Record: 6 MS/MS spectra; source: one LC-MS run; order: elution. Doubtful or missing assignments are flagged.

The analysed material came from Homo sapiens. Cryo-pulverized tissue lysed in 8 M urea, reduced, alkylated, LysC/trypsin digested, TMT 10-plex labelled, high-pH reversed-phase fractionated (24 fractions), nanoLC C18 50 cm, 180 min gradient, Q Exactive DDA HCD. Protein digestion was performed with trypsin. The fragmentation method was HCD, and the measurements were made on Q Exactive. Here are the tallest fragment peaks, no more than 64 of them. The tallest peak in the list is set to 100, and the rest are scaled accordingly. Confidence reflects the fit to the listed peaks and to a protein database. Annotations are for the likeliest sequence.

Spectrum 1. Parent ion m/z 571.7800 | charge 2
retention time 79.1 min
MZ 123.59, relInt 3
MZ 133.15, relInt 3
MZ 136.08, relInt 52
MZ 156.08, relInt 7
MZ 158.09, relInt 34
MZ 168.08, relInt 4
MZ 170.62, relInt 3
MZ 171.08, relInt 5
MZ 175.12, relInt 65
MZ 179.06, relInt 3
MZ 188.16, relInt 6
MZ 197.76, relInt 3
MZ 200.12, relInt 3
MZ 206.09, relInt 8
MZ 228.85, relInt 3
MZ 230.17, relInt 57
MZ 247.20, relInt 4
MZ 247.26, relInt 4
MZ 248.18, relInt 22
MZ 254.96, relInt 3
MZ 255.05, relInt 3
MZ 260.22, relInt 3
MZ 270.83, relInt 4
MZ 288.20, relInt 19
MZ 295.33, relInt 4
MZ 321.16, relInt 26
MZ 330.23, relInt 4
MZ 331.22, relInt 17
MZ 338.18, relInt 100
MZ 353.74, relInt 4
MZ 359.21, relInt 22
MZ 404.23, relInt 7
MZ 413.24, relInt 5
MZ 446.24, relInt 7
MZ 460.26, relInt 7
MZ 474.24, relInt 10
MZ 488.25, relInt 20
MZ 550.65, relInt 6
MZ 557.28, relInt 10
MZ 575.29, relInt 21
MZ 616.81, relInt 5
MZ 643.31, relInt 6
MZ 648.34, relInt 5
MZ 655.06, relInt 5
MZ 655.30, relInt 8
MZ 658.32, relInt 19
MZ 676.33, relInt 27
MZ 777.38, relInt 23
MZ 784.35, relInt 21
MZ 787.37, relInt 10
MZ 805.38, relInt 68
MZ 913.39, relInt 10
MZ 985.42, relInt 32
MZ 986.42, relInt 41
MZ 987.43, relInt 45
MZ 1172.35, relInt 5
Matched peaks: 136.08 is Y immonium, 158.09 is y(1)-NH3, 175.12 is y(1), 230.17 is whole tag, 321.16 is y(2)-NH3, 331.22 is a(1), 338.18 is y(2), 359.21 is b(1), 460.26 is a(2), 488.25 is b(2), 557.28 is b(3)-H2O, 575.29 is b(3), 648.34 is a(4), 655.30 is y(5), 658.32 is b(4)-H2O, 676.33 is b(4), 777.38 is a(5), 784.35 is y(6), 787.37 is b(5)-H2O, 805.38 is b(5)
Peptide call: (+229.16)-Q(+0.98)ESTEYR
Certainty: 99%
Precursor error: +0.0 ppm
Bonds covered: 6 of 6
Organism: Homo sapiens

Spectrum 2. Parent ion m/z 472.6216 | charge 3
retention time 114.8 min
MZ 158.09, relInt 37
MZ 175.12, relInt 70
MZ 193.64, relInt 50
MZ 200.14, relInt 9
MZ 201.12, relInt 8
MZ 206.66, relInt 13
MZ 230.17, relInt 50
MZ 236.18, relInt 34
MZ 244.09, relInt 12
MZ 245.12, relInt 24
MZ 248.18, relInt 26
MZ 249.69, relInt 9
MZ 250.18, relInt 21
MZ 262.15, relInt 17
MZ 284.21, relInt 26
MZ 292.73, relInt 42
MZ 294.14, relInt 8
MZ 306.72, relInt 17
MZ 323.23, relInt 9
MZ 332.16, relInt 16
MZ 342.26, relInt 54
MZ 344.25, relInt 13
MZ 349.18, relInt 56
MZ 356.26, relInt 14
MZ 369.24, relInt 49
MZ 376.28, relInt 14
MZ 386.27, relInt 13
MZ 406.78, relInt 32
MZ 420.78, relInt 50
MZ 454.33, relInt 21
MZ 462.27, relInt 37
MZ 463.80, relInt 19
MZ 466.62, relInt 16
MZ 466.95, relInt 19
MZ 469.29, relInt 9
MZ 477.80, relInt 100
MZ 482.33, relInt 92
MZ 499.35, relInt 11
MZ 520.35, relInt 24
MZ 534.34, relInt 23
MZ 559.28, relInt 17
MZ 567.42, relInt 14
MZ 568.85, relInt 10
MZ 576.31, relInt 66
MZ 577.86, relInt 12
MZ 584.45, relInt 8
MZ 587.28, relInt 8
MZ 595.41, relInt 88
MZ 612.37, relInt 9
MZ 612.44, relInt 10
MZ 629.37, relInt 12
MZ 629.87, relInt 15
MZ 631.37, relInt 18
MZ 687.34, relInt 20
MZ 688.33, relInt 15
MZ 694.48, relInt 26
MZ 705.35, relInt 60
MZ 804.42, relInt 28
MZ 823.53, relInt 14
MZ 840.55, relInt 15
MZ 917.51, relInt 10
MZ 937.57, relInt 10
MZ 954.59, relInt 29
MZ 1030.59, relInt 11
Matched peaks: 158.09 is y(1)-NH3, 175.12 is y(1), 193.64 is b(1)++, 201.12 is int LS, 230.17 is whole tag, 244.09 is int EN, 245.12 is y(2)-NH3, 250.18 is b(2)++, 262.15 is y(2), 306.72 is b(3)++, 332.16 is y(3)-NH3, 349.18 is y(3), 356.26 is b(4)++, 386.27 is b(1), 420.78 is b(5)++, 462.27 is y(4), 466.62 is prec-H2O+++, 466.95 is prec-NH3+++, 469.29 is b(6)-NH3++, 477.80 is b(6)++, 482.33 is b(2)-NH3, 499.35 is b(2), 534.34 is b(7)++, 559.28 is y(5)-NH3, 568.85 is b(8)-H2O++, 576.31 is y(5), 577.86 is b(8)++, 584.45 is a(3), 595.41 is b(3)-NH3, 612.37 is b(9)-H2O++, 612.44 is b(3), 687.34 is y(6)-H2O, 688.33 is y(6)-NH3, 694.48 is b(4)-NH3, 705.35 is y(6), 804.42 is y(7), 823.53 is b(5)-NH3, 840.55 is b(5), 917.51 is y(8), 937.57 is b(6)-NH3, 954.59 is b(6), 1030.59 is y(9)
Peptide call: (+229.16)-RLIVENLSSR
Certainty: 99%
Precursor error: -2.1 ppm
Bonds covered: 9 of 9

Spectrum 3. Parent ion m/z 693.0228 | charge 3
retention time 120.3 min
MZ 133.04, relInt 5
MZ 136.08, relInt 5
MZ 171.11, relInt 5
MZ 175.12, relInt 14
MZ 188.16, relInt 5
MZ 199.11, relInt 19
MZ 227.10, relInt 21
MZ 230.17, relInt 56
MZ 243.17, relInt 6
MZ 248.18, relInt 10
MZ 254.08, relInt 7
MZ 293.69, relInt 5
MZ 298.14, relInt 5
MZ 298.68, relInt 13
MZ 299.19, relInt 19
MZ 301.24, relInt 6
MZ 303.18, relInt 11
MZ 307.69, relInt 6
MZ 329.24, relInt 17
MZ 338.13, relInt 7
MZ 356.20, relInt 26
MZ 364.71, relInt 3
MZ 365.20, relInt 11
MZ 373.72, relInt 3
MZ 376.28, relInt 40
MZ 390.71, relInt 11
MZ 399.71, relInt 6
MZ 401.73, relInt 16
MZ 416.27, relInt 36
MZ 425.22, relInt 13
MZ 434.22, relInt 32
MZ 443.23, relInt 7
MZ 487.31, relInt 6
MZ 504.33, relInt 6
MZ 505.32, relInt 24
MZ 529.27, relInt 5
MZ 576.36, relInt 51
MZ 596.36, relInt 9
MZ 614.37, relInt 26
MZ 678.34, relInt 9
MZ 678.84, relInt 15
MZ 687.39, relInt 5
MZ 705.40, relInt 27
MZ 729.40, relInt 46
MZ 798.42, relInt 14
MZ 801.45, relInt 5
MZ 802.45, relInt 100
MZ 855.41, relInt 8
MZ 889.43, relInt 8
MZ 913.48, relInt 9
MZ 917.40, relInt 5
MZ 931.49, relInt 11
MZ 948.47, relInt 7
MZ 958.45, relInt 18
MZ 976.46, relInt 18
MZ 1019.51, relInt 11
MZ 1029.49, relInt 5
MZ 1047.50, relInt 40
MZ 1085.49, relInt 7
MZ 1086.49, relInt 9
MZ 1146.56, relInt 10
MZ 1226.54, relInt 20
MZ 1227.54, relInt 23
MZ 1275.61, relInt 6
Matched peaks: 133.04 is C(cam) immonium, 171.11 is int AV, 199.11 is int PT, 227.10 is int EP, 230.17 is whole tag, 298.14 is int PEA, 301.24 is a(1), 329.24 is b(1), 376.28 is y(1), 401.73 is y(5)++, 416.27 is b(2), 487.31 is y(2)-H2O, 505.32 is y(2), 576.36 is y(3), 596.36 is b(4)-H2O, 614.37 is b(4), 687.39 is y(4)-H2O, 705.40 is y(4), 729.40 is b(5), 802.45 is y(5), 889.43 is b(6), 913.48 is y(6)-H2O, 931.49 is y(6), 948.47 is a(7), 958.45 is b(7)-H2O, 976.46 is b(7), 1019.51 is a(8), 1029.49 is b(8)-H2O, 1047.50 is b(8), 1146.56 is b(9), 1275.61 is b(10)
Peptide call: (+229.16)-VSPTDC(+57.02)SAVEPEAEK(+229.16)
Certainty: 99%
Precursor error: +0.7 ppm
Bonds covered: 13 of 14
Organism: Homo sapiens

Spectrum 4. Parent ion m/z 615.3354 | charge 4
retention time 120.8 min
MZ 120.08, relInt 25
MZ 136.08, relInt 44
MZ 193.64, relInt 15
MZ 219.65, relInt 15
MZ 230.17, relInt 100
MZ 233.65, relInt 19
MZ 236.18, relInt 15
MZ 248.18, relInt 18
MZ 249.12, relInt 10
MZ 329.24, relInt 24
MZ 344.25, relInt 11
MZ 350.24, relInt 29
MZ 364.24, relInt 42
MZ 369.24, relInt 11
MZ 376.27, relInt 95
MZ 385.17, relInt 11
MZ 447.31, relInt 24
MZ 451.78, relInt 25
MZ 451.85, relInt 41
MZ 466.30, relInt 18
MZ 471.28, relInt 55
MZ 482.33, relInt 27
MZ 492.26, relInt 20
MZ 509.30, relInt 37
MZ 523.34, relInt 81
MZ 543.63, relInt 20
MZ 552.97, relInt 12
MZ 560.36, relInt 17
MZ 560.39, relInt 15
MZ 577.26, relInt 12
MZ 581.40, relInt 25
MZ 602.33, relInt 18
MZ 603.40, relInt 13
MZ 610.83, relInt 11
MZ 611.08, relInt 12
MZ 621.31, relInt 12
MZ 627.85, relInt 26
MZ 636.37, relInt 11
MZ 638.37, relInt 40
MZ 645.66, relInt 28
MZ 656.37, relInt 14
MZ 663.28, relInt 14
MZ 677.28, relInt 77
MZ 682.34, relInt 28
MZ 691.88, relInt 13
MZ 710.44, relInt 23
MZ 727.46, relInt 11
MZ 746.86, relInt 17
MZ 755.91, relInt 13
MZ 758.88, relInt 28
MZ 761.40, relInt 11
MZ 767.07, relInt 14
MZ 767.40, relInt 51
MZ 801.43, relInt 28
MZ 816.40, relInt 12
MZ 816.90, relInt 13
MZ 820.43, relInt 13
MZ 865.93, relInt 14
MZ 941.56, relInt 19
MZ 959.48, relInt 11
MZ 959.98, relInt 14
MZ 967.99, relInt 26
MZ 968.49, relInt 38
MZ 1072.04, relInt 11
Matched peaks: 120.08 is F immonium, 136.08 is Y immonium, 193.64 is b(1)++, 230.17 is whole tag, 364.24 is b(4)++, 376.27 is y(1), 471.28 is b(6)++, 482.33 is b(2)-NH3, 523.34 is y(2), 552.97 is b(12)+++, 581.40 is b(3)-NH3, 627.85 is b(9)-NH3++, 636.37 is b(9)++, 638.37 is y(3), 645.66 is b(14)+++, 691.88 is b(10)-NH3++, 710.44 is b(4)-NH3, 727.46 is b(4), 755.91 is b(11)-NH3++, 758.88 is y(10)++, 801.43 is y(4), 816.40 is y(11)++, 816.90 is y(11)++ iso1, 820.43 is b(12)-NH3++, 865.93 is y(12)++, 941.56 is b(6), 959.48 is b(14)-NH3++, 959.98 is b(14)-NH3++ iso1, 967.99 is b(14)++, 968.49 is b(14)++ iso1
Peptide call: (+229.16)-RLVEVDSSRQQEYDFK(+229.16) picked at isotope +1
Certainty: 99%
Bonds covered: 9 of 15
Organism: Homo sapiens

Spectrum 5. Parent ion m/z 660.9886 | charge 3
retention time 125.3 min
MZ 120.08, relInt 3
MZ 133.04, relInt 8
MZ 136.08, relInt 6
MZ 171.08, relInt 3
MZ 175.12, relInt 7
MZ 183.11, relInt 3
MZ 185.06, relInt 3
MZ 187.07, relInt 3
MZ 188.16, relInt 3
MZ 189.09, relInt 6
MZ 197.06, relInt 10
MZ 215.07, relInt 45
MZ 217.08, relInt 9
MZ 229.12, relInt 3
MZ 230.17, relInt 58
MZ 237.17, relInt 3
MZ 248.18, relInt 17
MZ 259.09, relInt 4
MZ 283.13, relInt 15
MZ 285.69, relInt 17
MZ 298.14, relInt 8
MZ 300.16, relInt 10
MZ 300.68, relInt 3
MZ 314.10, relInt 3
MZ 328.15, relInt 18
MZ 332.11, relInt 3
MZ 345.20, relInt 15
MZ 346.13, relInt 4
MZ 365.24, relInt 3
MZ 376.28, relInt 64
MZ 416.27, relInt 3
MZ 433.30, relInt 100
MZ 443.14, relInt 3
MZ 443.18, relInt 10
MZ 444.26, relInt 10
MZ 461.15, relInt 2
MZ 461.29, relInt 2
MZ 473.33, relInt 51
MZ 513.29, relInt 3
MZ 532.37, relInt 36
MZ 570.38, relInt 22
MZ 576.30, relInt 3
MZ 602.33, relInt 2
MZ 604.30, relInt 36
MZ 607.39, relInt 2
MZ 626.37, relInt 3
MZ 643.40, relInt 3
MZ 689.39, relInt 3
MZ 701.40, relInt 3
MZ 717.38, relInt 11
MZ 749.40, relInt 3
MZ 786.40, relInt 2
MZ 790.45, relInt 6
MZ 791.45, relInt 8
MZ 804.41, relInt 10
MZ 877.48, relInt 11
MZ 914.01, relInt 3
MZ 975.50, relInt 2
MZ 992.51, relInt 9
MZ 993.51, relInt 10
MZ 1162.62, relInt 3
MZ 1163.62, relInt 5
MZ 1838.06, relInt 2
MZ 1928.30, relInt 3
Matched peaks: 133.04 is C(cam) immonium, 230.17 is whole tag, 237.17 is y(2)++, 285.69 is y(3)++, 314.10 is int TDD-H2O, 332.11 is int TDD, 345.20 is b(1), 376.28 is y(1), 416.27 is a(2), 444.26 is b(2), 473.33 is y(2), 570.38 is y(3), 576.30 is a(3), 604.30 is b(3), 689.39 is a(4), 717.38 is b(4), 786.40 is b(5)-H2O, 804.41 is b(5)
Peptide call: (+229.16)-DVC(+57.02)ISTDDDC(+57.02)PPK(+229.16) picked at isotope +1
Certainty: 99%
Bonds covered: 8 of 12
Organism: Homo sapiens

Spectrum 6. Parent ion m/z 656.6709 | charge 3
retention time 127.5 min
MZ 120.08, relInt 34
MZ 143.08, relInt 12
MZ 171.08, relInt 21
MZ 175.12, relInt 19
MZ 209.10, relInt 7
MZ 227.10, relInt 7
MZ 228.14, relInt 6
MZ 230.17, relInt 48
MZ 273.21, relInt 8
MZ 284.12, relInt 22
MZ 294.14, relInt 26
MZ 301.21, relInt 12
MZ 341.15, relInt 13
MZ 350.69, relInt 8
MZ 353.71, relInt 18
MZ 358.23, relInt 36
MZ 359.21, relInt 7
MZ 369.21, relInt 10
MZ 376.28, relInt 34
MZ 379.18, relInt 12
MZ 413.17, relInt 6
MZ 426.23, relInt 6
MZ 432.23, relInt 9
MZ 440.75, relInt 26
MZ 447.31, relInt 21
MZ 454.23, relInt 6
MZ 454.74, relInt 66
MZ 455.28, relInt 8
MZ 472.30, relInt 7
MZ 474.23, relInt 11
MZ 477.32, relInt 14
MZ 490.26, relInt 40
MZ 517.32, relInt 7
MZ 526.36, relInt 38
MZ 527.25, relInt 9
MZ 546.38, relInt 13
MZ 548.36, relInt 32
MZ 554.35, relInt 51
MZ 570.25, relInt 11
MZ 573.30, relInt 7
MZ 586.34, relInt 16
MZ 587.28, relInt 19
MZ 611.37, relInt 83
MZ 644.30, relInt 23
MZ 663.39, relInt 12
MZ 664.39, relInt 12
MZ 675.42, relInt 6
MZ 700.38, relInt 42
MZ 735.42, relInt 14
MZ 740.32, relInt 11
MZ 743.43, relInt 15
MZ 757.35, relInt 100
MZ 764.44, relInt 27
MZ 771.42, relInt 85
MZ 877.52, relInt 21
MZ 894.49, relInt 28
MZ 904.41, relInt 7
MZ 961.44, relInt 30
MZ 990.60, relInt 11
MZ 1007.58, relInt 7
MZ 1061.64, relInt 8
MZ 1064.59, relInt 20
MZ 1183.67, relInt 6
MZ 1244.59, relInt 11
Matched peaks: 120.08 is F immonium, 143.08 is int GP(+15.99)-CO, 171.08 is int GP(+15.99), 175.12 is y(1), 227.10 is int P(+15.99)P(+15.99), 230.17 is whole tag, 273.21 is a(1), 284.12 is int GP(+15.99)P(+15.99), 294.14 is y(5)++, 301.21 is b(1), 341.15 is int GP(+15.99)P(+15.99)G, 358.23 is b(2), 379.18 is y(7)++, 413.17 is int P(+15.99)P(+15.99)GE, 454.23 is int P(+15.99)P(+15.99)GLG, 455.28 is b(3), 474.23 is y(4), 526.36 is a(4), 554.35 is b(4), 570.25 is y(5)-NH3, 587.28 is y(5), 611.37 is b(5), 644.30 is y(6), 740.32 is y(7)-NH3, 757.35 is y(7), 894.49 is b(8), 904.41 is y(8), 961.44 is y(9), 1007.58 is b(9), 1064.59 is b(10), 1244.59 is y(12)
Peptide call: (+229.16)-AGPVGP(+15.99)P(+15.99)GLGFP(+15.99)GP(+15.99)P(+15.99)GER
Certainty: 75%
Close rivals: something unlisted 25%